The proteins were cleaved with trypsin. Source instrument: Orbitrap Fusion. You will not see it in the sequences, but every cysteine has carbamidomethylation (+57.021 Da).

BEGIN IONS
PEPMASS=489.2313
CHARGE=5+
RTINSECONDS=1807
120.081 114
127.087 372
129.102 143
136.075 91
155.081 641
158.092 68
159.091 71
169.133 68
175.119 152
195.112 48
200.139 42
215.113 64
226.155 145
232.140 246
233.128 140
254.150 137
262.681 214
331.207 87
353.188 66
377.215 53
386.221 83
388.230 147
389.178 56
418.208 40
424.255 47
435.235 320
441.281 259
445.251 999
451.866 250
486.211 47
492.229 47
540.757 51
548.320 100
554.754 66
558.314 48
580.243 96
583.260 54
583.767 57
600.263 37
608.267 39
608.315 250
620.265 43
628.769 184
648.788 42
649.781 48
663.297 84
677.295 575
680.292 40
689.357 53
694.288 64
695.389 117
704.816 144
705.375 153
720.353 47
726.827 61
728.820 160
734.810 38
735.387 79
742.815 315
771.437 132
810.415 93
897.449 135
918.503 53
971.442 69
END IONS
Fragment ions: 175.119 = y(1) +R | 232.140 = y(2) +G | 331.207 = y(3) +V | 388.230 = y(4) +G | 445.251 = y(5) +G | 608.315 = y(6) +Y | 353.188 = y(7) 2+ +P | 155.081 = b(2) +GP | 254.150 = b(3) +V | 158.092 = y(1)-NH3 | 215.113 = y(2)-NH3 | 127.087 = a(2) | 226.155 = a(3) | 195.112 = internal PP | 136.075 = Y immonium
Top hit: GPVPPPMHHHHHGMGMPYGGVGR
How sure: high
Chemical formula: C107H156N36O25S3
Precursor mass error: -0.1 ppm
Bond coverage: 9 of 22
Order not shown by the fragments: G1-P2, P4-M16